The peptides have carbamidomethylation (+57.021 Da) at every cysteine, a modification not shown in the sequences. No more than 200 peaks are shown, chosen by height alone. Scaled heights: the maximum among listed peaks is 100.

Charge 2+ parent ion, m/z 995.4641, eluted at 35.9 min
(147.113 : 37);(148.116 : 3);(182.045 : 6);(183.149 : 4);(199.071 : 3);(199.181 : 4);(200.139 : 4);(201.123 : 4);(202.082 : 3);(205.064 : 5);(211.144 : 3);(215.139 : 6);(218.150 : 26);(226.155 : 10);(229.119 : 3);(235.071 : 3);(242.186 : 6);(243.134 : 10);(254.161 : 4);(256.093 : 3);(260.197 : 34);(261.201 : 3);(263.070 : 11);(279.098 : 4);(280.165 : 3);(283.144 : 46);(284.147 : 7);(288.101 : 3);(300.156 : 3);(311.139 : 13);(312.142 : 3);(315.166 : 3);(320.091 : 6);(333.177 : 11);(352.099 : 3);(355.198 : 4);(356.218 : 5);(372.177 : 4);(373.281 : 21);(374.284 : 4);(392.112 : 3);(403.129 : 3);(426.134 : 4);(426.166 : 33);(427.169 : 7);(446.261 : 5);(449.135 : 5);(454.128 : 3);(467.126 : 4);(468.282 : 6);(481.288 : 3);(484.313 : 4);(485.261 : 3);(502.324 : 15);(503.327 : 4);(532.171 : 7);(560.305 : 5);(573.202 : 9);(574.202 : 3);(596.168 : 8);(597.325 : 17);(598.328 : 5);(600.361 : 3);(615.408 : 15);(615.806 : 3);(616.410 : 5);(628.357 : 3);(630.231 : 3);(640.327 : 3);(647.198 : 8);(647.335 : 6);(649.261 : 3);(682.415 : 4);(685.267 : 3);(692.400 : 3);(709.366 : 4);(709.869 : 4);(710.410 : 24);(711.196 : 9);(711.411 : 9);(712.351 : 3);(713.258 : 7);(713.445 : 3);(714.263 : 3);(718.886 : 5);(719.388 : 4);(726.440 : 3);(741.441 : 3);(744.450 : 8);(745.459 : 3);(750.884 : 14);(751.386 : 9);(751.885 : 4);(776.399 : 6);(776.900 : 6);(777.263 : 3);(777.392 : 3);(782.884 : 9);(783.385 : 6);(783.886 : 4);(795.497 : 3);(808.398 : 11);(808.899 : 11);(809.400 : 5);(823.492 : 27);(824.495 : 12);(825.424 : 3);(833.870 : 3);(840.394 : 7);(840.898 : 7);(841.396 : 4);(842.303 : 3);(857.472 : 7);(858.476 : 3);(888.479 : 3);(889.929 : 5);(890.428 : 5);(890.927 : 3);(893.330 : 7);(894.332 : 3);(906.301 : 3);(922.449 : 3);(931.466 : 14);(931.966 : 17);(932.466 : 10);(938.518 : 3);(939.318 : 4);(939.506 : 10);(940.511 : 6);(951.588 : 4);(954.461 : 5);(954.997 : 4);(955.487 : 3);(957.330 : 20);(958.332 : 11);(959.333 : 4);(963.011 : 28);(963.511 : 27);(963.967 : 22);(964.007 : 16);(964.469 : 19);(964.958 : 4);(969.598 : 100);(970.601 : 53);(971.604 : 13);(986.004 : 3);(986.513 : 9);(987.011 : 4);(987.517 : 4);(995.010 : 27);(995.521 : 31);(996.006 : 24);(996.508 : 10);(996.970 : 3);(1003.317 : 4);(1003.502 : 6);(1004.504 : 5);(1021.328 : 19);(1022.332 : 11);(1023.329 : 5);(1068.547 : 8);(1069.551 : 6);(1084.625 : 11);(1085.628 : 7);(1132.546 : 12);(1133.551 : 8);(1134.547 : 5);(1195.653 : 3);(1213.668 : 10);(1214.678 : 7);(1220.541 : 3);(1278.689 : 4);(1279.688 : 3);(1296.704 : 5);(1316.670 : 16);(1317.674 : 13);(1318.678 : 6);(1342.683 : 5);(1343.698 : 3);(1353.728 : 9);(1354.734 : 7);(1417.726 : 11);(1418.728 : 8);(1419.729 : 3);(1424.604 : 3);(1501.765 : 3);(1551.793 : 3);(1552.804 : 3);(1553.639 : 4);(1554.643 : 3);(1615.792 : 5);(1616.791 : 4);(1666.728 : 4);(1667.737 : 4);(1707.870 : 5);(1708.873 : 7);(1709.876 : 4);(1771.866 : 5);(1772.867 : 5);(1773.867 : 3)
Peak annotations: 147.11 y1, 148.12 y1 M+1, 205.06 int(M[Oxidation]G), 215.14 int(EL-CO), 226.16 int(PK), 242.19 y2-H2O, 243.13 int(EL), 260.20 y2, 261.20 y2 M+1, 263.07 int(DM[Oxidation]), 279.10 int(YD), 283.14 a2, 284.15 a2 M+1, 311.14 b2, 312.14 b2 M+1, 320.09 int(DM[Oxidation]G), 352.10 int(M[Oxidation]GM[Oxidation]), 355.20 int(PKE), 356.22 int(LEL), 372.18 int(ELE), 373.28 y3, 374.28 y3 M+1, 392.11 int(M[Oxidation]ED), 426.13 int(YDM[Oxidation]), 426.17 b3, 427.17 b3 M+1, 449.14 int(GM[Oxidation]ED), 467.13 int(DM[Oxidation]GM[Oxidation]), 468.28 int(PKEL), 484.31 y4-H2O, 485.26 int(ELEL), 502.32 y4, 503.33 y4 M+1, 573.20 b4, 574.20 b4 M+1, 597.33 int(PKELE), 598.33 int(PKELE) M+1, 615.41 y5, 616.41 y5 M+1, 709.37 y12++, 709.87 y12++ M+1, 710.41 int(PKELEL), 711.41 int(PKELEL) M+1, 713.26 b6-CH4SO, 714.26 b6-CH4SO M+1, 726.44 y6-H2O, 744.45 y6, 745.46 y6 M+1, 750.88 y13-CH4SO++, 751.39 y13-CH4SO++ M+1, 751.89 y13-CH4SO++ M+2, 777.26 b6, 782.88 y13++, 783.39 y13++ M+1, 783.89 y13++ M+2, 808.40 y14-CH4SO++, 808.90 y14-CH4SO++ M+1, 809.40 y14-CH4SO++ M+2, 840.39 y14++, 840.90 y14++ M+1, 841.40 y14++ M+2, 842.30 b7-CH4SO, 906.30 b7, 951.59 y8-H2O, 957.33 b8-CH4SO, 958.33 b8-CH4SO M+1, 959.33 b8-CH4SO M+2, 969.60 y8, 970.60 y8 M+1, 971.60 y8 M+2, 1003.32 b8-H2O, 1021.33 b8, 1022.33 b8 M+1, 1023.33 b8 M+2, 1084.63 y9, 1085.63 y9 M+1, 1195.65 y10-H2O, 1213.67 y10, 1214.68 y10 M+1, 1296.70 y11-CH4SO, 1342.68 y11-H2O, 1343.70 y11-H2O M+1, 1353.73 y12-CH4SO, 1354.73 y12-CH4SO M+1, 1417.73 y12, 1418.73 y12 M+1, 1419.73 y12 M+2, 1424.60 b12-CH4SO, 1553.64 b13-CH4SO, 1554.64 b13-CH4SO M+1, 1615.79 y14-CH4SO, 1616.79 y14-CH4SO M+1, 1666.73 b14-CH4SO, 1667.74 b14-CH4SO M+1
ID: FYDM[Oxidation]GM[Oxidation]EDPKELELLK (0.99)
Mods: oxidation on M4 and oxidation on M6 | Formula: C88H136N18O30S2 | Mass error: +1.3 ppm | Cleavages seen: 12 of 15 | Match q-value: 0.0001 | From protein: Pyrophosphate--fructose 6-phosphate 1-phosphotransferase (pfp, L7VQ55) | Protein positions: 55-70 | Organism: Thermoclostridium stercorarium

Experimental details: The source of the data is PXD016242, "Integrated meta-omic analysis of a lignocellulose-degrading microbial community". Protease used: trypsin. Acquired on Q Exactive with HCD.